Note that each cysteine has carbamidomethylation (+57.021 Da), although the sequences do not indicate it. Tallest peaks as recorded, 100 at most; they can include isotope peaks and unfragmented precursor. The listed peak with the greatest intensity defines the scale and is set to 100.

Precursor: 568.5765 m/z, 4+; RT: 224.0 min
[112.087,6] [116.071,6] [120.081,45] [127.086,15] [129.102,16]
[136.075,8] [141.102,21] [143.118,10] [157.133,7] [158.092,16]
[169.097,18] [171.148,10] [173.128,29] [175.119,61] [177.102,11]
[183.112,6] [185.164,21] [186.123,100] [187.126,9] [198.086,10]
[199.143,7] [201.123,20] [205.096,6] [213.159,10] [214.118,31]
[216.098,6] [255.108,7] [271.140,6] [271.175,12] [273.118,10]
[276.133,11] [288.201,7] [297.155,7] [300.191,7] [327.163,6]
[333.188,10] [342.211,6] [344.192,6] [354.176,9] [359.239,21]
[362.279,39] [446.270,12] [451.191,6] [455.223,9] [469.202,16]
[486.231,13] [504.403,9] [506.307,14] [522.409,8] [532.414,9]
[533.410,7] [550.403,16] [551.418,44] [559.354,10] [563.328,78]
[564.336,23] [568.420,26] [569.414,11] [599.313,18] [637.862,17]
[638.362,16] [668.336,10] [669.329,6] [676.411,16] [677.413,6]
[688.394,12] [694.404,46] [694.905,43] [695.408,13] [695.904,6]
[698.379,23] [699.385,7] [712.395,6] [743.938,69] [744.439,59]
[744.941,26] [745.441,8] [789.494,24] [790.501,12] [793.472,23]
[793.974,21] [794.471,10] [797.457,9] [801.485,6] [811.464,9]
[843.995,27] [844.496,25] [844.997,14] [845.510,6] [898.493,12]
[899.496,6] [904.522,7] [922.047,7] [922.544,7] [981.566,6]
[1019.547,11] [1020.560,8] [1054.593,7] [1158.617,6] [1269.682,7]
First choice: NVGSAGVTVVIVRDDLLGFALR
How sure: secure
Mods: none
Calculated mass: 2270.2747 Da
Precursor error: +1.0 ppm
Matched intensity: 70%
From protein: Phosphoserine aminotransferase (PSAT1, Q9Y617)
Protein positions: 201-222
Species: Homo sapiens
Stretches of unproven order: N1-V2, S4-A5, V12-R13
Matched peaks: 186.12 a2, 563.33 y5, 743.94 y13^2+, 175.12 y1, 744.44 y13^2+ isotope, 694.40 y12^2+, 120.08 imm F, 694.91 y12^2+ isotope, 214.12 b2, 173.13 int(VT-CO), 844.00 y15^2+, 744.94 y13^2+ 2nd isotope, 844.50 y15^2+ isotope, 789.49 y7, 564.34 y5 isotope, 793.47 y14^2+, 359.24 y3, 185.16 int(VI-CO), 793.97 y14^2+ isotope, 201.12 int(VT), 637.86 y11^2+, 469.20 b6-NH3, 158.09 y1-NH3, 676.41 y6, 638.36 y11^2+ isotope, 506.31 y4, 845.00 y15^2+ 2nd isotope, 486.23 b6, 695.41 y12^2+ 2nd isotope, 271.18 y2-NH3, 790.50 y7 isotope, 276.13 int(GFA), 177.10 int(GF-CO), 1019.55 y9, 213.16 int(VI), 198.09 int(GSA-H2O), 171.15 int(VV-CO), 794.47 y14^2+ 2nd isotope, 273.12 int(GSAG), 668.34 b8-H2O, 187.13 a2 isotope, 745.44 y13^2+ 3rd isotope, 922.05 y17^2+, 288.20 y2, 300.19 int(VTV), 904.52 y8, 199.14 int(VV), 922.54 y17^2+ isotope, 677.41 y6 isotope, 216.10 int(GSA), 112.09 imm R-NH3, 183.11 int(VT-H2O), 271.14 b3, 1158.62 y10-NH3, 695.90 y12^2+ 3rd isotope, 205.10 int(GF), 342.21 y3-NH3

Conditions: The sample was obtained from Homo sapiens. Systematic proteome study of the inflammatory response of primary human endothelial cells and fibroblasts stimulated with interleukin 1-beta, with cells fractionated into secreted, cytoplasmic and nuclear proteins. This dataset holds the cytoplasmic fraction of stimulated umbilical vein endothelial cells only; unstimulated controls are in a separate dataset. Sample conditions: strain: HUVEC (primary human umbilical vein endothelial cells); material: endothelial cells; treatment: interleukin 1-beta; extract: cytoplasmic fraction; method: Q Exactive, data-dependent acquisition, label-free. The digesting enzyme was trypsin. Fragmentation used: HCD.